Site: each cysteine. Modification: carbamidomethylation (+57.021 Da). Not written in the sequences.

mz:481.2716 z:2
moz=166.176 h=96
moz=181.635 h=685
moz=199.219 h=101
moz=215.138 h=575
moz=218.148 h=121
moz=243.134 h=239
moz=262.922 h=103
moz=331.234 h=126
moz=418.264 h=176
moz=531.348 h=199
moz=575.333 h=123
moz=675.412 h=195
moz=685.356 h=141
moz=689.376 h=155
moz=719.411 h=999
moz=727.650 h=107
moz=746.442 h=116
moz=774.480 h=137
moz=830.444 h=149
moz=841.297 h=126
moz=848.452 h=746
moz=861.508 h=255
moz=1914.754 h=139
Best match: IEGMLSLAK
Estimated confidence: very strong
Calculated mass: 960.5314 Da
Precursor error: -2.9 ppm
Share of listed intensity explained: 57%
Bond coverage: 6 of 8
Neutral mass: 960.529 Da
Stretches of unproven order: G3-M4, A8-K9
Assignments:
215.14 a2
218.15 y2
243.13 b2
331.23 y3
418.26 y4
531.35 y5
719.41 y7
830.44 y8-H2O
848.45 y8

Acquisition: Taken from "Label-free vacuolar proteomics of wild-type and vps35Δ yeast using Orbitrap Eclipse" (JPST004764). This one is from Saccharomyces cerevisiae. Sample details: strain: BY4741; material: isolated vacuoles; genotype: vps35 deletion; time: stationary phase. Proteins were subjected to digestion with trypsin. The instrument was Orbitrap Eclipse, and the fragmentation method was HCD.